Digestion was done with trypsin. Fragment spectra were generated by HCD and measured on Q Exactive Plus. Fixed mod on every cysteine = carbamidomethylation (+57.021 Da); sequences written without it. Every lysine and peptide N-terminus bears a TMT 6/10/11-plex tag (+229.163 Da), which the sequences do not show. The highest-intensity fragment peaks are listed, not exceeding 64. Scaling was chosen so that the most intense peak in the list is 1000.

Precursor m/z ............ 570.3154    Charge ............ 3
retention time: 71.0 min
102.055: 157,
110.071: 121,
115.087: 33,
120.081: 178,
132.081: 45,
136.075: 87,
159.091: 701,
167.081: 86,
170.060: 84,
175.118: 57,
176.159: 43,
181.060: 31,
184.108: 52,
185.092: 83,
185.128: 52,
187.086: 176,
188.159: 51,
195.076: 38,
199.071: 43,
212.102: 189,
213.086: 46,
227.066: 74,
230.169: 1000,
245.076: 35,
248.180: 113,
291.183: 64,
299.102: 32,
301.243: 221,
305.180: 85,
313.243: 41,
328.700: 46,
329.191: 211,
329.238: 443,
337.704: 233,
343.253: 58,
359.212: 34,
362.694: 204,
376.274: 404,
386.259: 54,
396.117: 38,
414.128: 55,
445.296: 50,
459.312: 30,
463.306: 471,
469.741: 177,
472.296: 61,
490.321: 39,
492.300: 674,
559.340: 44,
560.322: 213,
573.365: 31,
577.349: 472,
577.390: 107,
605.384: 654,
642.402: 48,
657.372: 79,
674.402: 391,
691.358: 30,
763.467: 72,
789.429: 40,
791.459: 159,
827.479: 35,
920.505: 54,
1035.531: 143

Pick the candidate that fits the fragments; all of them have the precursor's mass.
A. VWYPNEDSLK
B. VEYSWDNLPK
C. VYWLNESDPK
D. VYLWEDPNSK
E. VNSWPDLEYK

D; VYLWEDPNSK. Matched b and y ions stand at 2 for A, 2 for B, 4 for C, 12 for D and 2 for E.

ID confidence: very high
Peak labels:
- whole tag, 230.169
- W immonium, 159.091
- b2+, 492.300
- b3+, 605.384
- y3+, 577.349
- y2+, 463.306
- b1+, 329.238
- y1+, 376.274
- y4+, 674.402
- y4++, 337.704
- a1+, 301.243
- y3-NH3+, 560.322
- y4-NH3++, 329.191
- internal PN, 212.102
- b4+, 791.459
- E immonium, 102.055
- b6+, 1035.531
- a3+, 577.390
- Y immonium, 136.075
- internal DP-CO, 185.092
- y4-NH3+, 657.372
- internal ED-H2O, 227.066
- a4+, 763.467
- b5+, 920.505
- internal PN-CO, 184.108
- y2-H2O+, 445.296
- y4-H2O++, 328.700
- internal DP, 213.086
- y3-H2O+, 559.340
- y5+, 789.429
- internal ED, 245.076